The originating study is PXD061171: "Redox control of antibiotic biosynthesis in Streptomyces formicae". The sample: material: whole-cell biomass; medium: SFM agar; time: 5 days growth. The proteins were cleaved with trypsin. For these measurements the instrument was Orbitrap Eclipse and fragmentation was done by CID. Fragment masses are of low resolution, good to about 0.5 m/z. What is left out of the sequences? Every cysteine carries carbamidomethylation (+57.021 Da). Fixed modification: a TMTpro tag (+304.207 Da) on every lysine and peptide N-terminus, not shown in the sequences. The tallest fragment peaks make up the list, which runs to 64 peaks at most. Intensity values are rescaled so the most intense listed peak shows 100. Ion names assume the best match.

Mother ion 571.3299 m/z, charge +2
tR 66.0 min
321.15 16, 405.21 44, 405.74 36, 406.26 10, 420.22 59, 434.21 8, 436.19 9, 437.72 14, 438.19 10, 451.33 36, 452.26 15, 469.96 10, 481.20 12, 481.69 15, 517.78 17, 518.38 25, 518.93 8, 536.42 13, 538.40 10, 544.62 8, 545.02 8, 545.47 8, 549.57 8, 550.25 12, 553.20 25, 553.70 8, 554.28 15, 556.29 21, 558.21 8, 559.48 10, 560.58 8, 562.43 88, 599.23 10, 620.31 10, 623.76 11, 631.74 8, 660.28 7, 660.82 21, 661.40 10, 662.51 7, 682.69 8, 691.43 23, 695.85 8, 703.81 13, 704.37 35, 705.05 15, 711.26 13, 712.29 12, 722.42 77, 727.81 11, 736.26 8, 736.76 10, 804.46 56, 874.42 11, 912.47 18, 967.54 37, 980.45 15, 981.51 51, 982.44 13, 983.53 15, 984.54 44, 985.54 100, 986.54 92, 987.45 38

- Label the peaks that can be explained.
  321.15: y2-NH3; 420.22: b1; 434.21: y3-NH3; 451.33: y3; 452.26: y3 isotope; 562.43: p-H2O^2; 620.31: b3; 691.43: b4; 722.42: y6; 804.46: b5; 967.54: b6

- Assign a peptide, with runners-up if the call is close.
  DLSALYR, fairly confident

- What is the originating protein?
  Carrier domain-containing protein (KY5_2298c, A0A291Q723), residues 1106 to 1112.

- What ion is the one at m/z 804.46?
  At m/z 804.46 the ion is b5, which denotes the first 5 residues (DLSAL), charge 1+.

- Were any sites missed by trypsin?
  No site was missed.

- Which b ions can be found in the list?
  b1, b3, b4, b5 and b6.